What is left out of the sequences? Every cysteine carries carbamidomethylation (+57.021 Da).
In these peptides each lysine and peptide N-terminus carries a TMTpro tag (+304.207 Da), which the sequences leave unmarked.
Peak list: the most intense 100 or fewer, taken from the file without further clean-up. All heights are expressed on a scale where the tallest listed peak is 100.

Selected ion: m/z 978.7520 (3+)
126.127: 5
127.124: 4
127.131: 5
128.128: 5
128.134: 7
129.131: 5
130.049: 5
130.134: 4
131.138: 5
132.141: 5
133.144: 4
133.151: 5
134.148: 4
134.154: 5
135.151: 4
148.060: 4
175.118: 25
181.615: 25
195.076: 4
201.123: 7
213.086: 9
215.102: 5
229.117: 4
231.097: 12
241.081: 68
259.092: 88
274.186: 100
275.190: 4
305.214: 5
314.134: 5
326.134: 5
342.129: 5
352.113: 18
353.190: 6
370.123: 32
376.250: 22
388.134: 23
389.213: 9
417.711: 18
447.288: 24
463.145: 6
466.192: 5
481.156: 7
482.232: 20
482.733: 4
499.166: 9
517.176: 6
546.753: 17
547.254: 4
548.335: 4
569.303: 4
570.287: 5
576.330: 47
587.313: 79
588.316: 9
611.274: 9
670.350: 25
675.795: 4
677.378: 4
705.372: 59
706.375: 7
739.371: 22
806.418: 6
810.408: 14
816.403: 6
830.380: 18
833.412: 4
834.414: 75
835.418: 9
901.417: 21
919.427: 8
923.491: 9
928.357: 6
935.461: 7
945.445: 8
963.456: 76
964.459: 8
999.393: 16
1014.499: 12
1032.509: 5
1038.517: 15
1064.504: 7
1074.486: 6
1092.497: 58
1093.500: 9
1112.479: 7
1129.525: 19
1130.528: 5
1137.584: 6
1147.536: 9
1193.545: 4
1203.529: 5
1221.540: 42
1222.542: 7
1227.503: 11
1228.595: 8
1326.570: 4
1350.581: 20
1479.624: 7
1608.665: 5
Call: AAEEEEEEEEEVDLACT[Phospho]PTDVR
Estimated confidence: firm, 99%
Molecular formula: C110[13C]7H186N27[15N]2O54PS
Error: +0.3 ppm
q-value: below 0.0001
Protein match: G1/S-specific cyclin-D1 (CCND1, P24385)
Protein positions: 270-291
Organism: Homo sapiens
Measured neutral mass: 2933.234 Da
Order taken from the database: C16-T17, P18-T19
Assignments: 274.186 is y2 | 259.092 is internal EE | 587.313 is y5 | 963.456 is b6 | 834.414 is b5 | 241.081 is internal EE-H2O | 705.372 is b4 | 1092.497 is b7 | 576.330 is b3 | 1221.540 is b8 | 370.123 is internal EEE-H2O | 670.350 is y6-H3PO4 | 175.118 is y1 | 447.288 is b2 | 388.134 is internal EEE | 376.250 is b1 | 901.417 is y8-H3PO4 | 1350.581 is b9 | 1129.525 is y10-H3PO4 | 830.380 is y7-H3PO4 | 999.393 is y8 | 231.097 is internal EE-CO | 1014.499 is y9-H3PO4 | 1227.503 is y10 | 1093.500 is b7+i | 389.213 is y3 | 835.418 is b5+i | 588.316 is y5+i | 964.459 is b6+i | 1228.595 is y11-H3PO4 | 945.445 is b6-H2O | 1479.624 is b10 | 935.461 is a6 | 1112.479 is y9 | 706.375 is b4+i | 1222.542 is b8+i | 128.134 is reporter ion | 201.123 is internal EV-CO | 1064.504 is a7 | 1074.486 is b7-H2O | 806.418 is a5 | 928.357 is y7 | 517.176 is internal EEEE | 816.403 is b5-H2O | 1608.665 is b11 | 129.131 is reporter ion | 134.154 is reporter ion | 131.138 is reporter ion | 128.128 is reporter ion | 1130.528 is y10-H3PO4+i | 1203.529 is b8-H2O | 126.127 is reporter ion | 570.287 is y5-NH3 | 132.141 is reporter ion | 305.214 is whole tag | 215.102 is internal VD | 127.131 is reporter ion | 314.134 is internal PTD | 133.151 is reporter ion | 677.378 is a4 | 229.117 is internal EV | 133.144 is reporter ion | 127.124 is reporter ion | 569.303 is y5-H2O | 1193.545 is a8 | 134.148 is reporter ion | 548.335 is a3 | 130.134 is reporter ion | 135.151 is reporter ion | 1326.570 is y11 | 275.190 is y2+i

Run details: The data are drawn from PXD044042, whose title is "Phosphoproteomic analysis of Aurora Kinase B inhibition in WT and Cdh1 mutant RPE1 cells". The sample material stems from Homo sapiens. The study asks how inhibition of Aurora kinase B with barasertib changes protein phosphorylation in wild-type and Cdh1 mutant RPE1 cells. Conditions were multiplexed with TMT16 labelling, and phosphopeptides were enriched and analysed; both runs hold the pooled labelled mix. Recorded for this sample: strain: RPE1; material: cells; tmt mix: wild type and Cdh1 mutant, barasertib and untreated. Peptides were generated by digestion with trypsin. Spectra were recorded on Orbitrap Eclipse using HCD fragmentation.